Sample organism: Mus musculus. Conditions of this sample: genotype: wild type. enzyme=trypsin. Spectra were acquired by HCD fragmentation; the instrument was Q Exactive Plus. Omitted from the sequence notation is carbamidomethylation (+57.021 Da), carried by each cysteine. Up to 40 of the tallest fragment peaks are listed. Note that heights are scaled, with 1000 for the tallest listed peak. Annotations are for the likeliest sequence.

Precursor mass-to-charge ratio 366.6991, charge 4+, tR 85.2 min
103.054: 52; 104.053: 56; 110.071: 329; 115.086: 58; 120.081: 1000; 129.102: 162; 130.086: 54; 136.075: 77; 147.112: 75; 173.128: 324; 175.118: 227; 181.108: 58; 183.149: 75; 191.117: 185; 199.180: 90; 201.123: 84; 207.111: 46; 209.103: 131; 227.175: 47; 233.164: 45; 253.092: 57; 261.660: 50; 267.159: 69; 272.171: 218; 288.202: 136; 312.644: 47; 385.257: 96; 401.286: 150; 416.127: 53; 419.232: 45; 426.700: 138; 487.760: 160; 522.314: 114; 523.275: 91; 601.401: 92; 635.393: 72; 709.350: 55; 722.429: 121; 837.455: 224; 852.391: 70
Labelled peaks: 175.118 is y1, 272.171 is y2, 385.257 is y3, 522.314 is y4, 261.660 is y4++, 635.393 is y5, 722.429 is y6, 837.455 is y7, 487.760 is y8++, 523.275 is y9++, 419.232 is b4, 191.117 is a2, 173.128 is internal-SI-CO, 181.108 is internal-AH-CO, 201.123 is internal-SI, 209.103 is internal-AH, 253.092 is internal-HD, 110.071 is imm(H), 120.081 is imm(F)
Possible identities:
* AFSIAHDSLHIPR - near certain
Mods: none
Elemental formula: C66H102N20O18
Precursor mass error: -0.5 ppm
Matched intensity: 69%
Backbone bonds with an ion: 9 of 12
Source protein: Calmin (Clmn, Q8C5W0)
Taxon: Mus musculus